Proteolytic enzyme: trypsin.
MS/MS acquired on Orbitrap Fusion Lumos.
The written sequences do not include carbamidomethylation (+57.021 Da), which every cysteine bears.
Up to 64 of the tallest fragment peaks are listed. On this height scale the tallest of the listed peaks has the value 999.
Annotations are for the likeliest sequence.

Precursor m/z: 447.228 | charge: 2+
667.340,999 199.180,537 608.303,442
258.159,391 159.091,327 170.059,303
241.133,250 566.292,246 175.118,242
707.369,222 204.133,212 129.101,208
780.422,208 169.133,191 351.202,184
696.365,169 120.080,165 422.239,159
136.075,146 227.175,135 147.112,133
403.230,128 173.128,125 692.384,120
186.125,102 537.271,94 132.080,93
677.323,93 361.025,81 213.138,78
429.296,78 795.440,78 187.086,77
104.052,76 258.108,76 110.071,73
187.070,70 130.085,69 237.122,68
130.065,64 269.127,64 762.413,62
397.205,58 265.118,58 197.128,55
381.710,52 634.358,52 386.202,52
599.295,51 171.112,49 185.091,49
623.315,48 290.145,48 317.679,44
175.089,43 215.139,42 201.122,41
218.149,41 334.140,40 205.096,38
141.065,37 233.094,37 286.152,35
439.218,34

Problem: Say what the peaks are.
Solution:
mz,ion
120.080,immonium F
129.101,y1-H2O
130.085,y1-NH3
147.112,y1
159.091,immonium W
204.133,y2
258.108,int(ADA)
258.159,a2
286.152,b2
334.140,int(DAF)
351.202,y3
422.239,y4
537.271,y5
608.303,y6
707.369,y7

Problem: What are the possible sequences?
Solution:
- WVADAFGK | confident

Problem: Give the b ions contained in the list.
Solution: b2.